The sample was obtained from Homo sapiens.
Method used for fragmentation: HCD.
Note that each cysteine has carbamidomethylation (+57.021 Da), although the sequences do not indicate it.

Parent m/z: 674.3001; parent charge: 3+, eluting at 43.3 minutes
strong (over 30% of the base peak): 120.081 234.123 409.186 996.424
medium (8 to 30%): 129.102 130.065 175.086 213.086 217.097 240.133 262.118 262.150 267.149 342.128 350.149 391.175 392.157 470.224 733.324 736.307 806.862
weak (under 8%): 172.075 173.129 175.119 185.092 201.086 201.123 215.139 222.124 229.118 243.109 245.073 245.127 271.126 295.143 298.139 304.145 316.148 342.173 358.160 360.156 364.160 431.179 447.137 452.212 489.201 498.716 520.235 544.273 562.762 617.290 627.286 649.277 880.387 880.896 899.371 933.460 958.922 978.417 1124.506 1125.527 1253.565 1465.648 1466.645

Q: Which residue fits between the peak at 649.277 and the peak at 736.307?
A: The separation is 87.030, consistent with serine (S) at residue mass 87.032.

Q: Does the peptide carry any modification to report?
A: No, none.

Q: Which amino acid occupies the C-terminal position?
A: Arginine, i.e. R.

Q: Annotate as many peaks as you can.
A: 175.12 [y1 +R], 262.15 [y2 +S], 520.24 [y4 +EE], 649.28 [y5 +E], 736.31 [y6 +S], 899.37 [y7 +Y], 996.42 [y8 +P], 498.72 [y8++], 562.76 [y9++ +K], 1253.57 [y10 +E], 627.29 [y10++], 1465.65 [y12 +PD], 733.32 [y12++], 806.86 [y13++ +F], 262.12 [b2 +NF], 409.19 [b3 +F], 245.13 [y2-NH3], 978.42 [y8-H2O], 391.18 [b3-H2O], 392.16 [b3-NH3], 234.12 [a2], 185.09 [int(PD-CO)], 213.09 [int(PD)], 267.15 [int(FF-CO)], 295.14 [int(FF)], 342.13 [int(PDE)], 360.16 [int(FPD)], 470.22 [int(PDEK)], 120.08 [immonium F], 1466.65 [y12 isotope]

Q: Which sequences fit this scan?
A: NFFFPDEKPYSEEESR
Confidence: confident, 99%

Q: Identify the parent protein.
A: Ectodysplasin-A (EDA, Q92838), residues 137 to 152.